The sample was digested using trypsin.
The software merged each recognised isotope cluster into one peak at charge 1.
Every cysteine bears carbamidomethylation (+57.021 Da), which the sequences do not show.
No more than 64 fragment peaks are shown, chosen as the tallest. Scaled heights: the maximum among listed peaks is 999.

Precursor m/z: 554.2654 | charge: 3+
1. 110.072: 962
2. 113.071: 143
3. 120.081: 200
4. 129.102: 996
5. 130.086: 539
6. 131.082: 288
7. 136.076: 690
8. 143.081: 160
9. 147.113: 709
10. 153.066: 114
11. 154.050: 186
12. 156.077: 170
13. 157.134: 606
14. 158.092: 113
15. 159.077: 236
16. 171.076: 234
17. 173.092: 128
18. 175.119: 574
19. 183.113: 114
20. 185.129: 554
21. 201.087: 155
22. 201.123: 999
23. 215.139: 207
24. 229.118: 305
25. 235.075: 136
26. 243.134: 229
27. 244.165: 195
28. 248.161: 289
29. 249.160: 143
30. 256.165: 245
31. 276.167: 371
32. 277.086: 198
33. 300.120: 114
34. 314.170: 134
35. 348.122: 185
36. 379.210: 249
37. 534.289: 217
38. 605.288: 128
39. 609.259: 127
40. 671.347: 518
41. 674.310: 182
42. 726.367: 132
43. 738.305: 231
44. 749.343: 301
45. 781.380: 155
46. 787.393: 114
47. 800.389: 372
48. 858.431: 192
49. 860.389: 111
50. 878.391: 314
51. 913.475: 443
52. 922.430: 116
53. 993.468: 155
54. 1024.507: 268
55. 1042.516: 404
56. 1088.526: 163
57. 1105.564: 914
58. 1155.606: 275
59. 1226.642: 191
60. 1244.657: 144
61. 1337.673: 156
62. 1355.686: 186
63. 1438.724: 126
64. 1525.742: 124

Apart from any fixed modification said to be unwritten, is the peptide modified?
Yes. Modification list: oxidation on M3.

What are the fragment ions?
147.113: y1 +K
248.161: y2 +T
534.289: y5 +NTA
671.347: y6 +H
800.389: y7 +E
913.475: y8 +I
1042.516: y9 +E
1155.606: y10 +L
1226.642: y11 +A
1355.686: y12 +E
159.077: b2 +AS
129.102: y1-18
130.086: y1-17
1024.507: y9-18
1337.673: y12-18
1438.724: y13-64
1525.742: y14-64
131.082: a2
314.170: internal EAL
348.122: internal M[Oxidation]EA
110.072: imm. H

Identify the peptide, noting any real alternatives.
ASM[Oxidation]EALEIEHNTATK, probability 99%

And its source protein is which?
Huntingtin-interacting protein 1 isoform X1 (LOC118281794, A0A9R0E208, Spodoptera frugiperda), residues 532 to 546; the same sequence is also encoded elsewhere (other genes: 1).

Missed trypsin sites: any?
There are none.